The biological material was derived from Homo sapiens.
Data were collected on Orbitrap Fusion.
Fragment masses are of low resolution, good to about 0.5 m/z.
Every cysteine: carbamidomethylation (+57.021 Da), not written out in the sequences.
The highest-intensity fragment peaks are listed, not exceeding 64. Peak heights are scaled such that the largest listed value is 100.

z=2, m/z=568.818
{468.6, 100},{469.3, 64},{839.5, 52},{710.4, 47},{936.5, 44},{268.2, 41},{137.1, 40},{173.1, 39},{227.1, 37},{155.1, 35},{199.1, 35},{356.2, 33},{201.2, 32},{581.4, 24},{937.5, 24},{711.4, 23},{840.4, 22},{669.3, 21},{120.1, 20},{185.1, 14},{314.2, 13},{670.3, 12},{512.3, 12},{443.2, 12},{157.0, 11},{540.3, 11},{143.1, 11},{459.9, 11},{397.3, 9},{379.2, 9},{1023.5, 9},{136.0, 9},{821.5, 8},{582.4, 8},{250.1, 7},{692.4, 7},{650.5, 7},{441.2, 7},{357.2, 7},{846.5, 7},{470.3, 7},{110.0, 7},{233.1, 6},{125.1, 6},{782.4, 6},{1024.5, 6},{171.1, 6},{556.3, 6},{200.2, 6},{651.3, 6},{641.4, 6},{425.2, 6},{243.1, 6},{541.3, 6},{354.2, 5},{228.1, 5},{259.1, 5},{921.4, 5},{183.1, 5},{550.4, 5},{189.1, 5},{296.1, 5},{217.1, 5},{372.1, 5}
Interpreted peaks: 155.1 is y1; 268.2 is y2; 397.3 is y3; 581.4 is y5; 710.4 is y6; 356.2 is y6 2+; 839.5 is y7; 936.5 is y8; 468.6 is y8 2+; 1023.5 is y9; 512.3 is y9 2+; 201.2 is b2; 556.3 is b5; 669.3 is b6; 137.1 is y1-H2O; 379.2 is y3-H2O; 692.4 is y6-H2O; 821.5 is y7-H2O; 459.9 is y8-H2O 2+; 183.1 is b2-H2O; 173.1 is a2; 641.4 is a6; 582.4 is y5 M+1; 711.4 is y6 M+1; 840.4 is y7 M+1; 937.5 is y8 M+1; 1024.5 is y9 M+1
Shortlist:
  LSPEELAELK[+8.0142] (confidence 0.99)
PTMs: a heavy SILAC label on K10 | Chemical formula: C44[13C]6H85N9[15N]2O18 | Intensity explained: 63% | Observed mass: 1135.621 Da | Order not fixed by the main ion series: none